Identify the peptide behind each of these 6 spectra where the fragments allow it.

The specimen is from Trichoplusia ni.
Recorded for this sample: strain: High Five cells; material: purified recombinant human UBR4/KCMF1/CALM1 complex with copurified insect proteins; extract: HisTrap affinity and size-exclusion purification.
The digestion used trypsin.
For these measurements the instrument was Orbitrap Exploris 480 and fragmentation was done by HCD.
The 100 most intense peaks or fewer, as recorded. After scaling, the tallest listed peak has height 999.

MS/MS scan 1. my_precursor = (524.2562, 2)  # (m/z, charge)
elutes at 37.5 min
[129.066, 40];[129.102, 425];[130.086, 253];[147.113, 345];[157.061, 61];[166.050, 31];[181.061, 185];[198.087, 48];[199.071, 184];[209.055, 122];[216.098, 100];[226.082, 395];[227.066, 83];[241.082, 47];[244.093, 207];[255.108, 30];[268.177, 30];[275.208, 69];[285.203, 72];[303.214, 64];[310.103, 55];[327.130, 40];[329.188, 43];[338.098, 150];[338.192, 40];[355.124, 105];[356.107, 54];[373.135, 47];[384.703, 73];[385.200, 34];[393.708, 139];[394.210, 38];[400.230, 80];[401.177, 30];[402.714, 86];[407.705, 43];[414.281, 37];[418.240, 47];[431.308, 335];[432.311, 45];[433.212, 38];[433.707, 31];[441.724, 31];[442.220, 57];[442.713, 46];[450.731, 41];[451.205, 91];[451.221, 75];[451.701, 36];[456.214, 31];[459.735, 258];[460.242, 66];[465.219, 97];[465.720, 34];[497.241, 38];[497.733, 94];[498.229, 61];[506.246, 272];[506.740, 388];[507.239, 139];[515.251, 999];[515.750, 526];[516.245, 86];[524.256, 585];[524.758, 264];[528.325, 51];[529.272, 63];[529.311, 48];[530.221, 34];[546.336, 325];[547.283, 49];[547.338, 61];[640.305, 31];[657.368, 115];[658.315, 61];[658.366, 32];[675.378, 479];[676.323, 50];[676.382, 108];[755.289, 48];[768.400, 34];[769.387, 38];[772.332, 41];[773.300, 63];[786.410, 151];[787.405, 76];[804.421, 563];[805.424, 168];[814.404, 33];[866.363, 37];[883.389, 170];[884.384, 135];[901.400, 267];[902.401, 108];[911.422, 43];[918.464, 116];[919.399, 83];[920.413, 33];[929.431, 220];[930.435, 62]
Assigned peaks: none
Sequence: none found

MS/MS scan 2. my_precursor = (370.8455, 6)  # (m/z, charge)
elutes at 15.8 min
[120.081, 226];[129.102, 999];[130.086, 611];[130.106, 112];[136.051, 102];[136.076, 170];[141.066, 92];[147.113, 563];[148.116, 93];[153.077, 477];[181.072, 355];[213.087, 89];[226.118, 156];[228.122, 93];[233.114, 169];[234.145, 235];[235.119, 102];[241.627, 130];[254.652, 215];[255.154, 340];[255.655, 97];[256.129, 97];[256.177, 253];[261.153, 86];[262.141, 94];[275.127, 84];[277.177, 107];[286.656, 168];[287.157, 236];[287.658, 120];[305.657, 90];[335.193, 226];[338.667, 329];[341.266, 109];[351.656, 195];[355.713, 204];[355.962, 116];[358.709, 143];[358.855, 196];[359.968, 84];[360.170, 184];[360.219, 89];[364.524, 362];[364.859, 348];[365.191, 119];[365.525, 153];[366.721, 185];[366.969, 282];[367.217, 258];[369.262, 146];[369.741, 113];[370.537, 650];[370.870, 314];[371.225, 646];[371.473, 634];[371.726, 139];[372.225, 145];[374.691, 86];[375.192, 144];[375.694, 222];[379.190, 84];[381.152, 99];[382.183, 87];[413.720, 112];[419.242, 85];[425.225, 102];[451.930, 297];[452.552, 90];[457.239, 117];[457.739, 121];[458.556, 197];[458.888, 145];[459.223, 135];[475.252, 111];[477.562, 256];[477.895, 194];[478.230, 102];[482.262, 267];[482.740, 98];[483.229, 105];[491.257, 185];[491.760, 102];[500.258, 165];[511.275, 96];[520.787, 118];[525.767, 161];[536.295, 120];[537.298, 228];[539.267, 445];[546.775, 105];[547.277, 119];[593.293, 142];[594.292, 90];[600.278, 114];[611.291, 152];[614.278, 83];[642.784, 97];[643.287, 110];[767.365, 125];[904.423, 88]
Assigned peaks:
129.102,y1-18
130.086,y1-17
130.106,y1-18 M+1
147.113,y1
148.116,y1 M+1
153.077,a1
181.072,b1
262.141,y2
351.656,b7-17(2+)
360.170,b7(2+)
381.152,internal GGEH
425.225,internal PGGRG
457.239,y7(2+)
457.739,y7(2+) M+1
458.556,y11(3+)
458.888,y11(3+) M+1
459.223,y11(3+) M+2
477.562,y12(3+)
477.895,y12(3+) M+1
478.230,y12(3+) M+2
525.767,y8(2+)
539.267,internal PGGRGN
904.423,b10
Sequence: (+43.01)-HPGGRGNAGGEHHHRINMDK - likely, 75%

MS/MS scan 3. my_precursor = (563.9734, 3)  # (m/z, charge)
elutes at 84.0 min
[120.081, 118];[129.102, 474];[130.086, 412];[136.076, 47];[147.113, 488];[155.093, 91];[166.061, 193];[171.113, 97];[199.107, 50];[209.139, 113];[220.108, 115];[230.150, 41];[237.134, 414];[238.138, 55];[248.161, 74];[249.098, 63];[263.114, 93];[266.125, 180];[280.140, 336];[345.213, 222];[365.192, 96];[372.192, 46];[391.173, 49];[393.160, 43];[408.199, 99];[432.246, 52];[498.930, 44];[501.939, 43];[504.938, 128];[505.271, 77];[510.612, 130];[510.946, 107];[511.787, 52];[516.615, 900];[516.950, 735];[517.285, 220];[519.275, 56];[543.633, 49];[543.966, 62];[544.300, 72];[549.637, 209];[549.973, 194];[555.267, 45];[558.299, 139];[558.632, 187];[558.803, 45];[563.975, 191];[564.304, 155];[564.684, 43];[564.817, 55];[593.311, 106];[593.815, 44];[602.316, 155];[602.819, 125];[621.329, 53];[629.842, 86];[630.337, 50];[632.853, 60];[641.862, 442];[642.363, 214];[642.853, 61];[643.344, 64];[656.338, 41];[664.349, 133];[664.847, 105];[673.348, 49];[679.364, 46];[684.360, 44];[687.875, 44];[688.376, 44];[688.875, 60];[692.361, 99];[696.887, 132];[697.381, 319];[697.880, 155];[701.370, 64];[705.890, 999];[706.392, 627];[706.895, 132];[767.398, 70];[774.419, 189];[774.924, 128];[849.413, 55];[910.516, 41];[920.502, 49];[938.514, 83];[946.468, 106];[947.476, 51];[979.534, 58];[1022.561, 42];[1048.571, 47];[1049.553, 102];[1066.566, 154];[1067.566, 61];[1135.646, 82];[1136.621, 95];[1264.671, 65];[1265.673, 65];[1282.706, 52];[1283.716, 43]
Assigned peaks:
120.081,imm F
129.102,y1-18
130.086,y1-17
147.113,y1
171.113,internal PT-28
199.107,internal PT
230.150,y2-18
248.161,y2
266.125,internal HQ
280.140,b2
345.213,y3
391.173,b3-17
408.199,b3
432.246,y4
511.787,y9(2+)
516.615,y13(3+)
516.950,y13(3+) M+1
517.285,y13(3+) M+2
519.275,y5
555.267,b4
558.299,precursor-17(3+)
558.632,precursor-17(3+) M+1
563.975,precursor(3+)
564.304,precursor(3+) M+1
621.329,b10-17(2+)
629.842,b10(2+)
630.337,b10(2+) M+1
632.853,y11-18(2+)
641.862,y11(2+)
642.363,y11(2+) M+1
664.349,b11-18(2+)
664.847,b11-18(2+) M+1
673.348,b11(2+)
696.887,y12-18(2+)
697.381,y12-17(2+)
697.880,y12-17(2+) M+1
705.890,y12(2+)
706.392,y12(2+) M+1
706.895,y12(2+) M+2
767.398,y7
774.419,y13(2+)
774.924,y13(2+) M+1
1022.561,y9
1135.646,y10
1282.706,y11
1283.716,y11 M+1
Sequence: (+43.01)-VHQFLVRTFSSPTK - likely, 80%

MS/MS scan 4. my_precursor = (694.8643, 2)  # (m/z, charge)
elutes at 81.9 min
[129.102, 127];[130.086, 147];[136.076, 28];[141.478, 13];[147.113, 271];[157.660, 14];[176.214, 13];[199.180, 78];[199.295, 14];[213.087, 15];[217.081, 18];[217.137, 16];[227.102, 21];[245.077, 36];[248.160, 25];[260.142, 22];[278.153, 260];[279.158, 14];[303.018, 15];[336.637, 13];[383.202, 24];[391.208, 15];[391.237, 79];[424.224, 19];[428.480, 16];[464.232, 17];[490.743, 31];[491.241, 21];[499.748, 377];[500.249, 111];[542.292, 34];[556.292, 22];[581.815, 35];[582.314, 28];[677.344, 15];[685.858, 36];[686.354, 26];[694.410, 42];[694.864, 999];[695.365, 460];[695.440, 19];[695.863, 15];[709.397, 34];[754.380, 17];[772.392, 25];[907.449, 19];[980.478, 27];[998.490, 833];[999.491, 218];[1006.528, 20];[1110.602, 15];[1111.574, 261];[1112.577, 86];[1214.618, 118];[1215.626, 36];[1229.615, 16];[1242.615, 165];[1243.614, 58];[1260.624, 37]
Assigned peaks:
129.102,y1-18
130.086,y1-17
147.113,y1
227.102,b2
260.142,y2-18
278.153,y2
279.158,y2 M+1
383.202,b3
391.237,y3
490.743,b9-18(2+)
491.241,b9-18(2+) M+1
499.748,b9(2+)
500.249,b9(2+) M+1
556.292,b10(2+)
581.815,y10(2+)
582.314,y10(2+) M+1
685.858,precursor-18(2+)
686.354,precursor-18(2+) M+1
694.864,precursor(2+)
695.365,precursor(2+) M+1
695.863,precursor(2+) M+2
709.397,b6
907.449,y8
980.478,b9-18
998.490,b9
999.491,b9 M+1
1006.528,y9
1111.574,b10
1112.577,b10 M+1
1214.618,a11
1215.626,a11 M+1
1242.615,b11
1243.614,b11 M+1
Sequence: PERVLNSSDIMK - near certain, 99%
Elemental formula: C58H101N17O20S | Backbone bonds with an ion: 7 of 11 | Protein match: Kinesin-like protein KIF20B isoform X1 (LOC113499871, A0A7E5W7P1) | Organism: Trichoplusia ni

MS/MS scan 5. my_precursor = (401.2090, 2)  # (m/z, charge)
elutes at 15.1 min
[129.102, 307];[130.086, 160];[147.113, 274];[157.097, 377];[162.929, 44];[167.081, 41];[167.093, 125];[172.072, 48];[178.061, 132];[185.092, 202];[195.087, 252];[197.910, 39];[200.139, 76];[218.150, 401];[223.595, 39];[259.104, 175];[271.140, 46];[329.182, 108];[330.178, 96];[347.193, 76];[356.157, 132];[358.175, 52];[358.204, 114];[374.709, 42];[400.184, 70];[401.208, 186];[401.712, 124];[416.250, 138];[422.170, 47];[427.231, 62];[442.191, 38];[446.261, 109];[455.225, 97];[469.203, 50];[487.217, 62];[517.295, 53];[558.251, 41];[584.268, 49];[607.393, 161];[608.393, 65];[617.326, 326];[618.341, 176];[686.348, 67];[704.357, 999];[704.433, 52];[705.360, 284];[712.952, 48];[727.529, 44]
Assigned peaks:
129.102,y1-18
130.086,y1-17
147.113,y1
157.097,a2
167.081,b2-18
172.072,internal GN
185.092,b2
200.139,y2-18
218.150,y2
259.104,internal SGN
271.140,internal GNV
329.182,y3-18
347.193,y3
356.157,b4
358.175,internal SGNV
400.184,internal GNVE
401.208,precursor(2+)
401.712,precursor(2+) M+1
427.231,a5
446.261,y4
455.225,b5
584.268,b6
617.326,y6
686.348,y7-18
704.357,y7
705.360,y7 M+1
Sequence: PSGNVEAK - near certain, 99%
Elemental formula: C33H56N10O13 | Backbone bonds with an ion: 6 of 7 | Protein match: Metastasis-associated protein MTA3 (LOC113504993, A0A7E5WRR6) | Organism: Trichoplusia ni

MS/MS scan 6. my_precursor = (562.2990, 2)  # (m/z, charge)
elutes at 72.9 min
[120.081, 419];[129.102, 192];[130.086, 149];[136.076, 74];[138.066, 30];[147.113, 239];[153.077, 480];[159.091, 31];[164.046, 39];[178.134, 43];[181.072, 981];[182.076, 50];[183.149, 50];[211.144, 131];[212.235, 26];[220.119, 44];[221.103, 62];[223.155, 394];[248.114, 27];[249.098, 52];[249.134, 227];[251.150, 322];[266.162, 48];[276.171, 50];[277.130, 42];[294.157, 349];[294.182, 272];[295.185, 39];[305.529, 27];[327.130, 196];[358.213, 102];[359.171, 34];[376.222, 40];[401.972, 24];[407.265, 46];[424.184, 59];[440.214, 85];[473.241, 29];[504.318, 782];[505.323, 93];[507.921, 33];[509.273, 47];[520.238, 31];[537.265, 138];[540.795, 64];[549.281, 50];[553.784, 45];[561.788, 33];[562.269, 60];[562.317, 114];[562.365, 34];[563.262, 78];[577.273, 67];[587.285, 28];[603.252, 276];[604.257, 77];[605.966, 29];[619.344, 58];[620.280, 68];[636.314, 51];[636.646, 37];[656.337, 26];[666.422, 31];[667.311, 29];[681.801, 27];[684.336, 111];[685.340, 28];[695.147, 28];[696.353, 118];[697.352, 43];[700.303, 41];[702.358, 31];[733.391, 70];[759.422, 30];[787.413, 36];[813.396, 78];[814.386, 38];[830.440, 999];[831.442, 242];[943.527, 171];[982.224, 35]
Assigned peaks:
120.081,imm F
129.102,y1-18
130.086,y1-17
147.113,y1
153.077,a1
181.072,b1
182.076,b1 M+1
183.149,internal LP-28
211.144,internal LP
266.162,a2
276.171,y2-18
294.157,b2
294.182,y2
295.185,y2 M+1
327.130,internal PND
358.213,internal PLF
359.171,b6(2+)
407.265,y3
424.184,internal PNDP
440.214,internal LPND
473.241,internal DPLF
504.318,y4
505.323,y4 M+1
537.265,internal PNDPL
553.784,precursor-17(2+)
603.252,b5-17
604.257,b5-17 M+1
619.344,y5
620.280,b5
684.336,internal PNDPLF
685.340,internal PNDPLF M+1
700.303,b6-17
733.391,y6
813.396,b7-17
830.440,y7
831.442,y7 M+1
943.527,y8
Sequence: (+43.01)-HLPNDPLFK - very likely, 90%
Elemental formula: C52H78N14O14 | Backbone bonds with an ion: 8 of 8 | Protein match: Citrate synthase (LOC113496076, A0A7E5VS57) | Organism: Trichoplusia ni